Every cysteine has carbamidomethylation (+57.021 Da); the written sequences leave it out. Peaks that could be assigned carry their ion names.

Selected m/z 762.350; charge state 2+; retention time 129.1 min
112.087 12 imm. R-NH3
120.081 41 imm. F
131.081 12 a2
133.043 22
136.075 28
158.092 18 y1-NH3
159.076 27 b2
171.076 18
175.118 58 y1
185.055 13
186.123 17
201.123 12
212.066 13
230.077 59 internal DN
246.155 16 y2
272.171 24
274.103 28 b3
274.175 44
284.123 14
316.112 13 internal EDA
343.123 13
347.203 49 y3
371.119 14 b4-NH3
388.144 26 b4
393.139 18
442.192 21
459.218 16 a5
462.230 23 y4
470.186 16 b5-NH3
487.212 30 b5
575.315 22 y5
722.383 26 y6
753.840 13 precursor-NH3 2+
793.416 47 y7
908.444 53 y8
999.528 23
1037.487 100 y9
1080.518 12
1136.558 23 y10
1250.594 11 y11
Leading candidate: TGDNVEDAFLDTAR - 0.99
Elemental formula: C63H98N18O26 | Calculated mass: 1522.6900 Da | Backbone bonds with an ion: 12 of 13 | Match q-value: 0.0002 | From protein: Ras-related protein Rab-14 (bma-rab-14, A0A0H5S331) | Protein positions: 158-171 | Measured neutral mass: 1522.685 Da | Stretches of unproven order: T1-G2

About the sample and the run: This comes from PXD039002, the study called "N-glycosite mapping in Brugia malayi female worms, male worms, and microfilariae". The specimen is from Brugia malayi. Sample details: material: whole worms; time: adult male; treatment: PNGase F deglycosylation in 18O water; extract: total tryptic peptides (no enrichment). Digestion enzyme: trypsin. Tandem mass spectra were obtained on Q Exactive.